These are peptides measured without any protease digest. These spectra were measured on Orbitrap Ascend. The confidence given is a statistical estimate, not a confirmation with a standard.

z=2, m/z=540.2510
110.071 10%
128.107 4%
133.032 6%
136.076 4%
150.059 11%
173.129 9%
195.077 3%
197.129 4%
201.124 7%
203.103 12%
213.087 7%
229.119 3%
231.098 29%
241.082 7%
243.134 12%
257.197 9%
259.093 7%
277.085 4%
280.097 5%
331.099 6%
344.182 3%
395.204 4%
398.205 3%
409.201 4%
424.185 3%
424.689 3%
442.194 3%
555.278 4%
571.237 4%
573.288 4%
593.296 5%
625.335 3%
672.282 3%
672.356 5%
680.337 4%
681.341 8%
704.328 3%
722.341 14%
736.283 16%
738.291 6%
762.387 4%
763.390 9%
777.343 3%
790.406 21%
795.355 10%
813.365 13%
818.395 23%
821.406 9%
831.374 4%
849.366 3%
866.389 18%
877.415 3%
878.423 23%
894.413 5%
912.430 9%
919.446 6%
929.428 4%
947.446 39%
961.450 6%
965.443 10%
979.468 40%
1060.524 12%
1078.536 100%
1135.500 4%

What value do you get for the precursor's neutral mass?
Neutral mass: 1078.487 Da; formula: (m/z − 1.00728) × 2.

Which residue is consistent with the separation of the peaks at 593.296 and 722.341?
Subtraction gives 129.045, which matches the residue mass of glutamate (E) (129.043).

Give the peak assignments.
150.06 y1
231.10 a2
241.08 b2-H2O
259.09 b2
593.30 y5
704.33 y6-H2O
722.34 y6
813.37 b7-H2O
821.41 y7
831.37 b7
912.43 b8-H2O

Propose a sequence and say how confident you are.
EEVEDKTVM
P(correct): 0.99
Close rivals: none in contention
Another precursor seems to contribute: VTDHNLHEL/2 at m/z 539.27, with b2 201.12, y3 398.21, y5 625.34, b6 680.34, y6 762.39, y7 877.42